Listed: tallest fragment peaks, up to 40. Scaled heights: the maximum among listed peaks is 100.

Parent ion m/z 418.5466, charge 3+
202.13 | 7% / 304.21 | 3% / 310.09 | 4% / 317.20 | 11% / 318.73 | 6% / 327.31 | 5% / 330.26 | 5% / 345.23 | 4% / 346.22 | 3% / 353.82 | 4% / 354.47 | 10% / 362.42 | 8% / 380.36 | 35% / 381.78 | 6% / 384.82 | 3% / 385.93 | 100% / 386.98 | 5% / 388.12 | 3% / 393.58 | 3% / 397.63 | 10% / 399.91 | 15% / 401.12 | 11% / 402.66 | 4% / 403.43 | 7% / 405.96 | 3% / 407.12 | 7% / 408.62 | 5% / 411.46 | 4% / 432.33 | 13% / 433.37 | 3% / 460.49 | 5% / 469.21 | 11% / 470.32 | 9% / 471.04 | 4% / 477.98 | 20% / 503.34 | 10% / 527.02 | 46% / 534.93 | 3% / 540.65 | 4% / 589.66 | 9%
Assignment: SNLRS[Phospho]LADIGK
Probability correct: 0.99
Other possibilities: none close
Calculated monoisotopic mass: 1252.6177 Da; Matched intensity: 53%; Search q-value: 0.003; Organism: Mus musculus; Order not fixed by the main ion series: S1-N2, L3-L6, I9-K11
Marked peaks: b2 (202.13), y3 (317.20), b6-H3PO4²⁺ (327.31), precursor-H3PO4³⁺ (385.93), y4 (432.33), y4+i (433.37), b8²⁺ (469.21), y9-H3PO4²⁺ (477.98), y5 (503.34), y9²⁺ (527.02)

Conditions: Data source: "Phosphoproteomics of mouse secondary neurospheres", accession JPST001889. Sample origin: Mus musculus. Experimental condition: material: secondary neurospheres (neural stem cells). Protein cleavage by trypsin. Note that the instrument was LTQ Orbitrap. The fragment scans are low resolution (about ±0.5 m/z).